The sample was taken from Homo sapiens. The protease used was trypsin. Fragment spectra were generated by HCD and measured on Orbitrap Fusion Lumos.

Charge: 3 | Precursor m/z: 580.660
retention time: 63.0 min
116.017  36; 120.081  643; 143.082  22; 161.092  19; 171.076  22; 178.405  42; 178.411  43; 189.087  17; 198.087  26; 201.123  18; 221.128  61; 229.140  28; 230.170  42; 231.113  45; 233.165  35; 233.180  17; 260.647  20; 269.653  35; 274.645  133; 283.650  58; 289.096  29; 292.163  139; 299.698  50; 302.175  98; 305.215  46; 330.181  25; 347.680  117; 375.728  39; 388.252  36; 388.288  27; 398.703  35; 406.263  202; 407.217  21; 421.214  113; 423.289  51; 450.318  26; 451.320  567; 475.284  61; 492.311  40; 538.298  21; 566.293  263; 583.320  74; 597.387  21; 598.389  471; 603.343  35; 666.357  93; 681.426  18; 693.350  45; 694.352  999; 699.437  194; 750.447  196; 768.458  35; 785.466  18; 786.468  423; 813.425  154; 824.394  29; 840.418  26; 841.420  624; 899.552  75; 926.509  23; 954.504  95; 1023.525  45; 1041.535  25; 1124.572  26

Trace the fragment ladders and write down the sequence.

For the precursor at m/z 580.660 in charge state 3+, the neutral mass is 1738.958 Da.

y ions in order from the C-terminus, measured from water plus a proton (19.018):
y1 451.320: +432.302 = K(+304.21)
y2 598.389: +147.069 = F
y3 699.437: +101.048 = T
y4 786.468: +87.031 = S
y5 899.552: +113.084 = L/I
Last y ion to whole peptide (MH+): 840.41 = a stretch of undetermined residues

The b-ion series, read from the N-terminus, with a start of 1.007 (one proton):
b1 406.263: +405.256 = T with the terminal +304.21
b2 566.293: +160.030 = C(+57.02)
b3 694.352: +128.059 = Q
b4 841.420: +147.068 = F
b5 954.504: +113.084 = L/I
b6 1041.535: +87.031 = S
Interval from the last b ion to the full peptide (MH+ less H2O): 680.42 = a stretch of undetermined residues

Matched to (tmtpro)-TC(cam)QFLSTFK(tmtpro), 1738.957 Da calc. The masses do not tell L from I, so that choice is not read from the ladders.

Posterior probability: 99%
Fragment ions: [(120.081, "imm F"), (161.092, "internal-ST-CO"), (171.076, "internal-ST-H2O"), (189.087, "internal-ST"), (201.123, "internal-LS"), (289.096, "internal-C(cam)Q"), (299.698, "y2++"), (305.215, "whole tag"), (406.263, "b1"), (451.320, "y1"), (538.298, "a2"), (566.293, "b2"), (598.389, "y2"), (666.357, "a3"), (681.426, "y3-H2O"), (694.352, "b3"), (699.437, "y3"), (768.458, "y4-H2O"), (786.468, "y4"), (813.425, "a4"), (824.394, "b4-NH3"), (841.420, "b4"), (899.552, "y5"), (926.509, "a5"), (954.504, "b5"), (1023.525, "b6-H2O"), (1041.535, "b6"), (1124.572, "b7-H2O")]